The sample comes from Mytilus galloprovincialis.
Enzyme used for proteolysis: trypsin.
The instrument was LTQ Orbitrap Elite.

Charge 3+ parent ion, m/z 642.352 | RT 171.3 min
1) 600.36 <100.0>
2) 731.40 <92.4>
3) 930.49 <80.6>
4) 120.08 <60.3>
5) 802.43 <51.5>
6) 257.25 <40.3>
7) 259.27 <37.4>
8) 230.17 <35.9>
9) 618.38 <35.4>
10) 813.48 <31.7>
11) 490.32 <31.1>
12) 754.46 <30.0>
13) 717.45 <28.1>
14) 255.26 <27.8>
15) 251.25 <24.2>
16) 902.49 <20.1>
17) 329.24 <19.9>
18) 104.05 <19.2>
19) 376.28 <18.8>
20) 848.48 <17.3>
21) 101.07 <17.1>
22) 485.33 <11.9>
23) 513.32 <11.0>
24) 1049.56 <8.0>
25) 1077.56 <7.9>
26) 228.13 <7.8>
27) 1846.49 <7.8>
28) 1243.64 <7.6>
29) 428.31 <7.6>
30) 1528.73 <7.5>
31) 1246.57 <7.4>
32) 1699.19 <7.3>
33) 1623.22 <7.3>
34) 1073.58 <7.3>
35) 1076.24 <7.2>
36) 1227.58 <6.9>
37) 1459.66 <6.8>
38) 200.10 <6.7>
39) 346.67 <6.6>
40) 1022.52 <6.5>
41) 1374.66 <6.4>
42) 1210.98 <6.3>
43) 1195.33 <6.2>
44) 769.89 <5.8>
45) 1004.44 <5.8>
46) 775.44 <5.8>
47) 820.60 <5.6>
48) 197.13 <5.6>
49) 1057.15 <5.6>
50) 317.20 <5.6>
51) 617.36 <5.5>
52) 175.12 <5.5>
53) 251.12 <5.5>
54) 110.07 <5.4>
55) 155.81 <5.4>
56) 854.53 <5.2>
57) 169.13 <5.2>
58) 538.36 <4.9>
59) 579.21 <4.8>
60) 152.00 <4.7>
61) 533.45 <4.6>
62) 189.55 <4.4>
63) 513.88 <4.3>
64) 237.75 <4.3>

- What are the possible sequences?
  [TMT6plex]-VVGDMAQFMVQNK[TMT6plex] (very high, 99%)

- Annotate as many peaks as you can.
  b4 600.36
b5 731.40
b7 930.49
Imm-F 120.08
b6 802.43
tag ion 230.17
y3 618.38
y2 490.32
y4 717.45
a7 902.49
b1 329.24
Imm-M 104.05
y1 376.28
y5 848.48
Imm-Q 101.07
b3 485.33
a8 1049.56
b8 1077.56
internal VQ 228.13
b2 428.31
internal AQ 200.10

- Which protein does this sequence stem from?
  Pyruvate carboxylase (MGAL_10B041924, A0A8B6G4G5), residues 479 to 491.

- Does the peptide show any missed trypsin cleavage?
  Missed sites: 0.

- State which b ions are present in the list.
  b1, b2, b3, b4, b5, b6, b7 and b8.

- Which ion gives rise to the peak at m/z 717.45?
  Identity of m/z 717.45: y4 - the last 4 residues (VQNK), charge 1+.